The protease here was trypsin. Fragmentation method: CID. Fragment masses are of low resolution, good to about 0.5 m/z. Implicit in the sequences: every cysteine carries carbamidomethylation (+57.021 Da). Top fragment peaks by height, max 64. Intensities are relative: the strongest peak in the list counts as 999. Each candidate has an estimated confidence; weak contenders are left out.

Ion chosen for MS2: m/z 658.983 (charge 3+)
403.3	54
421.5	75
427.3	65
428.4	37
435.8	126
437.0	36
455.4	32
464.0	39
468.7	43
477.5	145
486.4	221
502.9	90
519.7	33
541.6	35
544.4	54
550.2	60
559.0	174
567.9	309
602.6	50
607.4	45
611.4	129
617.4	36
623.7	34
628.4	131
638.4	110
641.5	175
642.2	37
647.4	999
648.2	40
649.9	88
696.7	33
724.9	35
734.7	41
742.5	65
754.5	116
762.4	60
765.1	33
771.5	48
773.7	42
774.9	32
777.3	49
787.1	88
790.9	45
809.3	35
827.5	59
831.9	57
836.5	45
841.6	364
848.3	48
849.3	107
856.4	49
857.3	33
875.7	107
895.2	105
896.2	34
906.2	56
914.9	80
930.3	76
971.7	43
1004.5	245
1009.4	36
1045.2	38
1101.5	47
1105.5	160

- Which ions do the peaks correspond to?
  607.4 [y5]; 754.5 [y6 +F]; 841.6 [y7 +S]; 1004.5 [y8 +Y]; 502.9 [y8++]; 1105.5 [y9 +T]; 617.4 [y10++ +Q]; 787.1 [y13++ +PQN]; 836.5 [y14++ +V]; 403.3 [b3 +FRV]; 628.4 [b5 +PQ]; 435.8 [b7++ +NQ]; 971.7 [b8 +T]; 486.4 [b8++]; 567.9 [b9++ +Y]; 477.5 [b8-H2O++]; 559.0 [b9-H2O++]; 611.4 [b10++ or b5-NH3]

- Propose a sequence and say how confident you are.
  FRVPQNQTYSFDDMVK
Estimated probability: 99%
Could also be: none found

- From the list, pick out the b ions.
  b3, b5, b7, b8 and b9.

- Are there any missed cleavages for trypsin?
  The missed-cleavage count is 1, with no cut after R2.